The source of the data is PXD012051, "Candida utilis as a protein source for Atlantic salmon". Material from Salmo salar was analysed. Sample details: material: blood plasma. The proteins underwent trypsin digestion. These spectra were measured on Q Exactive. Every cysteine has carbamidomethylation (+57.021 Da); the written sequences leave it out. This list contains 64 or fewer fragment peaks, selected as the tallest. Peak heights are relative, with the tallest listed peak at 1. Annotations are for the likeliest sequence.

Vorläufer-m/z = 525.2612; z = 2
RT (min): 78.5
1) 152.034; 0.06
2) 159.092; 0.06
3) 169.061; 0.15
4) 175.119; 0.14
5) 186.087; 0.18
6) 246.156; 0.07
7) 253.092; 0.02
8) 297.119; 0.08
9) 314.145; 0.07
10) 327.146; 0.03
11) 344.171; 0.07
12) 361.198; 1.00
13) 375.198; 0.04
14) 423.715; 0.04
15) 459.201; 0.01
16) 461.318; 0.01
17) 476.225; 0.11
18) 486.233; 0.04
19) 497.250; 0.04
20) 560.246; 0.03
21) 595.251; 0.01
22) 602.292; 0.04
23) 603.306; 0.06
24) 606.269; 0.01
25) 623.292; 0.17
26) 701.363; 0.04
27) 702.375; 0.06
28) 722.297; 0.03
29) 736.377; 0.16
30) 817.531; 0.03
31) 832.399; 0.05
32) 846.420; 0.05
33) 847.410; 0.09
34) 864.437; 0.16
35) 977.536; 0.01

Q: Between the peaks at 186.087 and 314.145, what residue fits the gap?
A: The match is glutamine (Q): gap 128.058, residue mass 128.059.

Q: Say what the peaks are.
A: [(361.198, "y2+"), (186.087, "b2+"), (623.292, "y4+"), (864.437, "y6+"), (736.377, "y5+"), (169.061, "b2-NH3+"), (175.119, "y1+"), (476.225, "y3+"), (847.410, "y6-NH3+"), (297.119, "b3-NH3+"), (344.171, "y2-NH3+"), (314.145, "b3+"), (159.092, "immonium W"), (846.420, "y6-H2O+"), (423.715, "y6-H2O++"), (606.269, "y4-NH3+"), (459.201, "y3-NH3+")]

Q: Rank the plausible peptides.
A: GQQLFDWR
Confidence: 0.99

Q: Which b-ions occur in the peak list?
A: b2 and b3.

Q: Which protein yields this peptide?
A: A disintegrin and metalloproteinase with thrombospondin motifs 13 (adamts13, A0A1S3NJZ7), residues 1518 to 1525.